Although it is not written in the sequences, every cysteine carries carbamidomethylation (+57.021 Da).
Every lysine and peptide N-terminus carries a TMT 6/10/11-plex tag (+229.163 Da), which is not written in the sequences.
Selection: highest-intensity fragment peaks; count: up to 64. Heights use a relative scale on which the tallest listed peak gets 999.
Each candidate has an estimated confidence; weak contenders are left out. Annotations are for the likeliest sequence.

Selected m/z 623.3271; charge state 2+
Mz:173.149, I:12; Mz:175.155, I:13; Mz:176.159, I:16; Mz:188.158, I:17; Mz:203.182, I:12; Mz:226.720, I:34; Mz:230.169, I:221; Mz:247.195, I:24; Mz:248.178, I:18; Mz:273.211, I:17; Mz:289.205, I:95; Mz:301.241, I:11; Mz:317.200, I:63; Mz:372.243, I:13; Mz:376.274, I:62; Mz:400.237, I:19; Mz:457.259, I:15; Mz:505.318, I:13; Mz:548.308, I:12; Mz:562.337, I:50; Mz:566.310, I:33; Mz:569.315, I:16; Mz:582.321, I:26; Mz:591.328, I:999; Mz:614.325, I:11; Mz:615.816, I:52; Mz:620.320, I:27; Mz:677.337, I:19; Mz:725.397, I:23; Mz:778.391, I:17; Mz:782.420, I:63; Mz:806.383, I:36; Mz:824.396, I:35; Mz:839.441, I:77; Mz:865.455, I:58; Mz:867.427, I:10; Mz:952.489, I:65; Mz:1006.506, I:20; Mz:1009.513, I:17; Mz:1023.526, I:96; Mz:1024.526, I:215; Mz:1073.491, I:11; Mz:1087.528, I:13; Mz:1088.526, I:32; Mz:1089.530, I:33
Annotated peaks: whole tag (230.169), a1 (289.205), b1 (317.200), y1 (376.274), b2-CH4SO (400.237), b3-CH4SO (457.259), y2 (505.318), y3 (562.337), p-CH4SO++ (591.328), p-H2O++ (614.325), b4-CH4SO (620.320), b5-CH4SO (677.337), y4 (725.397), y5 (782.420), b6-CH4SO (806.383), y6-CH4SO (865.455)
Match: SM[Oxidation]GYGEK
Match probability: 90%
Chemical formula: C48[13C]8H90N10[15N]2O17S
Calculated monoisotopic mass: 1244.6477 Da
Mass error: -6.4 ppm
Cleavages seen: 6 of 6
Neutral mass: 1244.640 Da

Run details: The analysed material came from Arabidopsis thaliana. Conditions of this sample: material: whole seedlings. Digestion enzyme: trypsin. Instrument used: Q Exactive. Fragmentation used: HCD.